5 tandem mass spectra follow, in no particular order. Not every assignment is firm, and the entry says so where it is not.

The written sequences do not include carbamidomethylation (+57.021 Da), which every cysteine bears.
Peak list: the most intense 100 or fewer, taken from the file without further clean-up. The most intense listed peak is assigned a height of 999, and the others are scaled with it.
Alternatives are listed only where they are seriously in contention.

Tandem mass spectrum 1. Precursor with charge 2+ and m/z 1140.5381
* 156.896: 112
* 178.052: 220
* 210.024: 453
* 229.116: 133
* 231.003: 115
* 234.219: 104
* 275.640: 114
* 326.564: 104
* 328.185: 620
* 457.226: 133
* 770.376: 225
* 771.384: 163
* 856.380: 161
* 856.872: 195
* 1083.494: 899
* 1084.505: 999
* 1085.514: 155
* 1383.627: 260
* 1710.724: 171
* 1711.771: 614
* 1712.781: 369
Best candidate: DLVVAAQNFFCAGCGTPVEPK
Certainty: toss-up
Alternative assignments: none close
Labelled peaks: y15 2+ (856.380), b2 (229.116), b3 (328.185), b16 (1711.771), b16 isotope (1712.781)

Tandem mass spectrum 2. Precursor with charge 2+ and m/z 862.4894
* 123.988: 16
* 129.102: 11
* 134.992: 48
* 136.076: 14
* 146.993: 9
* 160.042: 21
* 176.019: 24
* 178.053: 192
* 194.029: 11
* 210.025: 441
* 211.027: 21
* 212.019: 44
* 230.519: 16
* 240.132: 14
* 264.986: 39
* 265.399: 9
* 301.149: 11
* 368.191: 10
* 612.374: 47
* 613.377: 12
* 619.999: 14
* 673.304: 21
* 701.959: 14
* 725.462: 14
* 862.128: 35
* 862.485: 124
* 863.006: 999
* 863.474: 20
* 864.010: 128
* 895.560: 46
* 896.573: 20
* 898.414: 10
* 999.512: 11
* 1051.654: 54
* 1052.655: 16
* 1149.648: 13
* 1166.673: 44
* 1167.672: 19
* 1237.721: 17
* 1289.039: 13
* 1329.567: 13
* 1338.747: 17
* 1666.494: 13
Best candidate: KEQTADGVAVIPVLQR
Certainty: very likely
Alternative assignments: none close
Modified residues: none | Molecular formula: C75H130N22O24 | Calculated mass: 1722.9628 Da | Precursor error: +0.8 ppm | Explained intensity: 18% | Bonds covered: 7 of 15 | Source protein: ADP-sugar pyrophosphatase (NUDT5, Q9UKK9)
Labelled peaks: y5 (612.374), y6 (725.462), y8 (895.560), y10 (1051.654), y11 (1166.673), y12 (1237.721), y13 (1338.747), b6 (673.304), b10 (999.512), y11-NH3 (1149.648), b2-H2O (240.132), b3-H2O (368.191), parent 2+ (862.485), QTA internal (301.149), y5 isotope (613.377), y10 isotope (1052.655), y11 isotope (1167.672)

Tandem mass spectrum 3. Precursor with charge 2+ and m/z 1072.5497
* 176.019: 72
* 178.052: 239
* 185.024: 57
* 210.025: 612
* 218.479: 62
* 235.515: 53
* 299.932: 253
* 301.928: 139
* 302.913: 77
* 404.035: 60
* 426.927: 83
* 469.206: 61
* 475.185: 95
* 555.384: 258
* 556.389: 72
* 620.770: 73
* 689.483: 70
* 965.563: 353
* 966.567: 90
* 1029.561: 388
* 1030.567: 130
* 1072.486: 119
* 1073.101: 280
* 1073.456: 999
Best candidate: GTEGAAGTGAQTLPM[+15.9949]ETPLVVK
Certainty: toss-up
Alternative assignments: none close
Labelled peaks: y5 (555.384), y9 (1029.561), y9-CH4SO (965.563), b6-H2O (469.206), PM[+15.9949]ET internal (475.185), y5 isotope (556.389), y9-CH4SO isotope (966.567), y9 isotope (1030.567)

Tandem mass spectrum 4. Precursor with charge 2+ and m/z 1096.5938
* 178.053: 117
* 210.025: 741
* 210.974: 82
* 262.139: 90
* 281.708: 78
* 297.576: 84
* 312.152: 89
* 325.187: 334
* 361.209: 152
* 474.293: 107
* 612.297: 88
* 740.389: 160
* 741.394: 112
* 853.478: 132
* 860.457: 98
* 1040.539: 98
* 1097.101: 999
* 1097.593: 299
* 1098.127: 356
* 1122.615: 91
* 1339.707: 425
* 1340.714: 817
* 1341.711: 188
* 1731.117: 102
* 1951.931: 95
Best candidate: IPGGLSEAKPATPEIQEIVDK
Certainty: very likely
Alternative assignments: none close
Modified residues: none | Molecular formula: C97H162N24O33 | Calculated mass: 2191.1736 Da | Precursor error: -0.3 ppm | Explained intensity: 22% | Bonds covered: 6 of 20 | Source protein: Cystatin-A (CSTA, P01040)
Labelled peaks: y2 (262.139), y3 (361.209), y4 (474.293), y12 (1339.707), b4 (325.187), b9 (853.478), b12 (1122.615)

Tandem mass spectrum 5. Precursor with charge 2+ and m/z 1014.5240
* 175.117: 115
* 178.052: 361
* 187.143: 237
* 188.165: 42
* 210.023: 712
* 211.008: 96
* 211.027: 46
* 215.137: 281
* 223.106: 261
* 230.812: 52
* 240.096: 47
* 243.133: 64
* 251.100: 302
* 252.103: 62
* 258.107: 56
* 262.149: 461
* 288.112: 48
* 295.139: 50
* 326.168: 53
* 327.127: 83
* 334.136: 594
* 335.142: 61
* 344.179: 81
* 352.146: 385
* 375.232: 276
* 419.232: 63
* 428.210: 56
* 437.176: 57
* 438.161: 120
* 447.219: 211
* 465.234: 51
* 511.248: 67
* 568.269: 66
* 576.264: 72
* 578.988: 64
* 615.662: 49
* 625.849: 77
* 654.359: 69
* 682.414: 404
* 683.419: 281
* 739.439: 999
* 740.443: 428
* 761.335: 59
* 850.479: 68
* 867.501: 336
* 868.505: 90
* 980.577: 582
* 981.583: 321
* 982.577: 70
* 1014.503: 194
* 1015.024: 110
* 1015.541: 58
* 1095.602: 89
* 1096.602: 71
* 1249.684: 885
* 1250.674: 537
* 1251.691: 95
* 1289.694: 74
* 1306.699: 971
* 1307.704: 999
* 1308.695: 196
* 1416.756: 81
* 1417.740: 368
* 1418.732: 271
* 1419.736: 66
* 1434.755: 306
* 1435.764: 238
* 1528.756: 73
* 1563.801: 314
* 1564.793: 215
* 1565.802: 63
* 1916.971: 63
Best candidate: SYTLEQGPGDLQGPPIISR
Certainty: near certain
Alternative assignments: none close
Modified residues: none | Molecular formula: C89H142N24O30 | Calculated mass: 2027.0324 Da | Precursor error: +0.5 ppm | Explained intensity: 79% | Bonds covered: 14 of 18 | Source protein: Disintegrin and metalloproteinase domain-containing protein 15 (ADAM15, Q13444)
Labelled peaks: y1 (175.117), y2 (262.149), y3 (375.232), y6 (682.414), y7 (739.439), y8 (867.501), y9 (980.577), y10 (1095.602), y12 (1249.684), y13 (1306.699), y14 (1434.755), y15 (1563.801), b2 (251.100), b3 (352.146), b4 (465.234), y8-NH3 (850.479), y14-H2O (1416.756), y14-NH3 (1417.740), b3-H2O (334.136), b4-H2O (447.219), b5-H2O (576.264), b7-H2O (761.335), a2 (223.106), TL-CO internal (187.143), TL internal (215.137), EQ-H2O internal (240.096), LE internal (243.133), EQ internal (258.107), TLE-H2O internal (326.168), GPGD internal (327.127), TLE internal (344.179), LEQG internal (428.210), PGDLQ internal (511.248), PGDLQG internal (568.269), b2 isotope (252.103), b3-H2O isotope (335.142), y6 isotope (683.419), y7 isotope (740.443), y8 isotope (868.505), y9 isotope (981.583), y10 isotope (1096.602), y13 isotope (1307.704), y14-NH3 isotope (1418.732), y14-NH3 2nd isotope (1419.736), y14 isotope (1435.764), y15 isotope (1564.793), y15 2nd isotope (1565.802)

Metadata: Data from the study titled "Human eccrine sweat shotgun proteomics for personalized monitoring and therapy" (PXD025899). The sample was taken from Homo sapiens. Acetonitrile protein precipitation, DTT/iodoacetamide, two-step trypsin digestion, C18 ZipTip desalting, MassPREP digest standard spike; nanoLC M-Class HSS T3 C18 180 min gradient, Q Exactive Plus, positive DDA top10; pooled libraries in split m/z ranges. Protein cleavage by trypsin. The instrument in this experiment was Q Exactive Plus; ions were fragmented by HCD.